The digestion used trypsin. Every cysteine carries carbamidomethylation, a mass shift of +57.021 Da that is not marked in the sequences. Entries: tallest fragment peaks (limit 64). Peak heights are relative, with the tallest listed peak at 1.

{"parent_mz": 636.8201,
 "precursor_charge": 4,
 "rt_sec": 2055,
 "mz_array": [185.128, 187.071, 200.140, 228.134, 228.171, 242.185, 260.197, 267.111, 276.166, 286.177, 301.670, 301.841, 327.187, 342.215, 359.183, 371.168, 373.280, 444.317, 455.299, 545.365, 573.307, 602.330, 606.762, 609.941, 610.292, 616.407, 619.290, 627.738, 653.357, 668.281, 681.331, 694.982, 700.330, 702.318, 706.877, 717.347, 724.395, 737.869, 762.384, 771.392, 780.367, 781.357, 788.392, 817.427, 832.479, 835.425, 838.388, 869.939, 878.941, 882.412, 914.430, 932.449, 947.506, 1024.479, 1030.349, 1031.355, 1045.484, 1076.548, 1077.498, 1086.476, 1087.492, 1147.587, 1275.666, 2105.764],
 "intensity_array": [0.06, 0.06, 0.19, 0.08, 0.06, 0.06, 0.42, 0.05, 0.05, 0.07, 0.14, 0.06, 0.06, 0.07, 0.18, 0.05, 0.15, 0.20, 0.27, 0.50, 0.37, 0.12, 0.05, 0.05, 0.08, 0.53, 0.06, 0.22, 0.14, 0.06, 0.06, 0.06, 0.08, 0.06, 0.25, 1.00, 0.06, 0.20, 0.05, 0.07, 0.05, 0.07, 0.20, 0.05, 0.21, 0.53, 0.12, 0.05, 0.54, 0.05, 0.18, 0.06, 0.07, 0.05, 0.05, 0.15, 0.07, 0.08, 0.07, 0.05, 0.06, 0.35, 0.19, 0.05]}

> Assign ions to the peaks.
260.197: y2 +LK | 373.280: y3 +I | 444.317: y4 +A | 545.365: y5 +T | 616.407: y6 +A | 832.479: y8 +DT | 947.506: y9 +D | 1076.548: y10 +E | 1147.587: y11 +A | 1275.666: y12 +K | 706.877: y13^2 +H | 771.392: y14^2 +E | 835.425: y16^2 +GA | 878.941: y17^2 +S | 1045.484: y20^2 +M[Oxidation]DA | 228.171: b2 +KV | 342.215: b3 +N | 455.299: b4 +L | 602.330: b5 +M[Oxidation] | 301.670: b5^2 | 717.347: b6 +D | 359.183: b6^2 | 788.392: b7 +A | 932.449: b9 +SG | 609.941: b17^3 | 242.185: y2-H2O | 762.384: y14-H2O^2 | 869.939: y17-H2O^2 | 653.357: b6-CH4SO | 700.330: b6-NH3 | 724.395: b7-CH4SO | 1077.498: b21-H2O^2 | 185.128: int AI | 187.071: int DA | 200.140: int KA | 228.134: int NL | 286.177: int TAI

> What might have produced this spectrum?
KVNLM[Oxidation]DASGAEHKAEDDTATAILK - 0.99

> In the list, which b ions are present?
b2, b3, b4, b5, b6, b7, b9 and b17.

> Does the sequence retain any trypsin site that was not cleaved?
2 (after K1 and K13).